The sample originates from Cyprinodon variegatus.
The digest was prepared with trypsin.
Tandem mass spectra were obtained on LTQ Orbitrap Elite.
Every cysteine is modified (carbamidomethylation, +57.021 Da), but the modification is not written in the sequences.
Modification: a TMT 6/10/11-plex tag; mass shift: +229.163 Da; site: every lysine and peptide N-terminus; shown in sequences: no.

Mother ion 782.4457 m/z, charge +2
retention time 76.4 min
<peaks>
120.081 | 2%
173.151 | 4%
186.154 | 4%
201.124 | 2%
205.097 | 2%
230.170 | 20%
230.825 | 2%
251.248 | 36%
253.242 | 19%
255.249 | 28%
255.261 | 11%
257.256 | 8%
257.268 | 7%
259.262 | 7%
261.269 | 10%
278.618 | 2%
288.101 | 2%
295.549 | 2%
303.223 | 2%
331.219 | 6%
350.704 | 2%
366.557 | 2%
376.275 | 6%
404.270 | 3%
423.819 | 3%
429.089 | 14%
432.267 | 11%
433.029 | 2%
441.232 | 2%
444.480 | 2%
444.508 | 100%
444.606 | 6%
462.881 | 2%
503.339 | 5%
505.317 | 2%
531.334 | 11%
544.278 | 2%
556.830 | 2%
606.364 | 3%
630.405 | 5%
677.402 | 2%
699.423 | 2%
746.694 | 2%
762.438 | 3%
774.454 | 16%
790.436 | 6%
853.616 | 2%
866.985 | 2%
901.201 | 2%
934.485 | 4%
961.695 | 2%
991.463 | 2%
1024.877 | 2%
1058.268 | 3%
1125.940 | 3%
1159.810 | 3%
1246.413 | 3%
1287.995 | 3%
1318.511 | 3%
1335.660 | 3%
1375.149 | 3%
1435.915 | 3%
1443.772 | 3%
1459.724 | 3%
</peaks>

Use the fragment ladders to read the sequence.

Neutral mass 1562.877 Da (precursor m/z 782.4457, 2+).

y ions, from the C-terminus, starting at water plus a proton (19.018):
y1 376.275: +357.257 = K(+229.16)
y2 505.317: +129.042 = E
y3 606.364: +101.047 = T
y4 677.402: +71.038 = A
y5 774.454: +97.052 = P
y6 934.485: +160.031 = C(+57.02)
From the last y ion to the intact peptide (MH+): 629.40 = residues left unassigned

b ions in order from the N-terminus, measured from a proton (1.007):
b1 331.219: +330.212 = T with the terminal +229.16
b2 432.267: +101.048 = T
b3 531.334: +99.067 = V
b4 630.405: +99.071 = V
b5 790.436: +160.031 = C(+57.02)

Match = TTVVCPATEK, mass (calc.) = 1562.874 Da.

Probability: 99%
Annotated peaks:
  230.17 cleaved tag
  303.22 a1
  331.22 b1
  376.28 y1
  404.27 a2
  432.27 b2
  503.34 a3
  505.32 y2
  531.33 b3
  606.36 y3
  630.41 b4
  677.40 y4
  762.44 a5
  774.45 y5
  790.44 b5
  934.49 y6